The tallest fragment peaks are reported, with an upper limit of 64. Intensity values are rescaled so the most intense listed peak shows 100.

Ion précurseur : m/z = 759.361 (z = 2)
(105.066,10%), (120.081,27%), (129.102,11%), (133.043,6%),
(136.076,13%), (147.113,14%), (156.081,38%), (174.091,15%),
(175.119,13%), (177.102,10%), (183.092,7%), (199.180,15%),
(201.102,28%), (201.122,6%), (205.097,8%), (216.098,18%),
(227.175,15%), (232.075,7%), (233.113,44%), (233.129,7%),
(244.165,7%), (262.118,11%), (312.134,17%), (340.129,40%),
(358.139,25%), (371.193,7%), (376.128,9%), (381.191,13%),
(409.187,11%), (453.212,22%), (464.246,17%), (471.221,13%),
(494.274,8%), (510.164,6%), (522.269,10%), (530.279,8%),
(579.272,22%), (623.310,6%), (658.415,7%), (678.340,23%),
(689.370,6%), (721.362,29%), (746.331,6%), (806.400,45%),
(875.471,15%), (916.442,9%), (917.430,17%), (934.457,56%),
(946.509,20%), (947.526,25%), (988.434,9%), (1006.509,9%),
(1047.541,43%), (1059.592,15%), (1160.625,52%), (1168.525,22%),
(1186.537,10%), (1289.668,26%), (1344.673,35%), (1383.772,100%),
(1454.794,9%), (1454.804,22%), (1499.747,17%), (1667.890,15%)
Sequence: GFGFITYSDPTVVD
Est. probability: 0.95
Elemental formula: C71H100N14O23
Calculated monoisotopic mass: 1516.7086 Da
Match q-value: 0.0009
Observed mass: 1516.707 Da
Peptide ends: one end was not made by the enzyme
Marked peaks:
120.08 → imm(F)
136.08 → imm(Y)
177.10 → a2
205.10 → b2
233.11 → y2
262.12 → b3
381.19 → a4
409.19 → b4
494.27 → a5
522.27 → b5
530.28 → y5
623.31 → b6
988.43 → b9
1168.53 → b11-H2O
1186.54 → b11

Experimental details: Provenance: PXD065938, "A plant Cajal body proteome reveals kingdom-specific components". The sample originates from Nicotiana benthamiana. Sample conditions: material: leaf nuclear fractions and isolated Cajal bodies; extract: fluorescence-activated sorted nuclei and particles, crosslink reversed; method: label-free, Orbitrap Exploris 480, top20 HCD; pooled peak list. Proteolytic enzyme: trypsin. Where isotope peaks gave a fragment's charge, it was converted to its singly charged m/z.